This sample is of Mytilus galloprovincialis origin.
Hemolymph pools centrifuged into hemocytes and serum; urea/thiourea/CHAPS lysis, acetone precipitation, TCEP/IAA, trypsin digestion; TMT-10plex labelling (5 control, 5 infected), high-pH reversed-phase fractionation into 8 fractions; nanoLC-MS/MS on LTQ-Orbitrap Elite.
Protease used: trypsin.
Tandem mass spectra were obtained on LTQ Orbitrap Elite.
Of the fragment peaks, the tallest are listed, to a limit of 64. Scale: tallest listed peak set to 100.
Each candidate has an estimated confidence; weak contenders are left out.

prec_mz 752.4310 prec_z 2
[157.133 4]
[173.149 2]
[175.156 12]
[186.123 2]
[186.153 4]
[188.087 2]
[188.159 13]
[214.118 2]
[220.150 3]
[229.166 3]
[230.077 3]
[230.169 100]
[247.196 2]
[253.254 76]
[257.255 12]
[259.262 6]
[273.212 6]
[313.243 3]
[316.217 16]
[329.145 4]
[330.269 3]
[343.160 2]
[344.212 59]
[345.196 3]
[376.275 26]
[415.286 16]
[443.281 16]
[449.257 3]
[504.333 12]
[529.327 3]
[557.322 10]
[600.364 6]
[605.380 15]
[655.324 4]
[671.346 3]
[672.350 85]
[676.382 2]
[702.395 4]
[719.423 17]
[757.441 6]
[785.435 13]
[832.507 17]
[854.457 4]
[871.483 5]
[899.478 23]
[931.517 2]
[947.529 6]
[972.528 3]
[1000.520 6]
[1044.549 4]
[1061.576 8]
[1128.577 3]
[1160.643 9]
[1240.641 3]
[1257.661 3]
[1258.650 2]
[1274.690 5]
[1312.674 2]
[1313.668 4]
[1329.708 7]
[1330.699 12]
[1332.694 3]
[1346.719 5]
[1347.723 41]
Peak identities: 186.123 is int. VN-CO; 214.118 is int. VN; 230.077 is int. ND; 230.169 is tag ion; 316.217 is a_1; 329.145 is int. VND; 343.160 is int. NDL; 344.212 is b_1; 376.275 is y_1; 415.286 is a_2; 443.281 is b_2; 504.333 is y_2; 529.327 is a_3; 557.322 is b_3; 605.380 is y_3; 655.324 is b_4-NH3; 672.350 is b_4; 702.395 is y_4-NH3; 719.423 is y_4; 757.441 is a_5; 785.435 is b_5; 832.507 is y_5; 871.483 is a_6; 899.478 is b_6; 947.529 is y_6; 972.528 is a_7; 1000.520 is b_7; 1044.549 is y_7-NH3; 1061.576 is y_7; 1128.577 is b_8; 1160.643 is y_8
Proposed sequence: [+229.1629]-NVNDLNTQK[+229.1629] (99%)
Modifications: a TMT 6/10/11-plex tag on the N-terminus and a TMT 6/10/11-plex tag on K9 | Elemental formula: C58[13C]8H112N16[15N]2O21 | Calculated monoisotopic mass: 1502.8459 Da | Mass error: +1.1 ppm | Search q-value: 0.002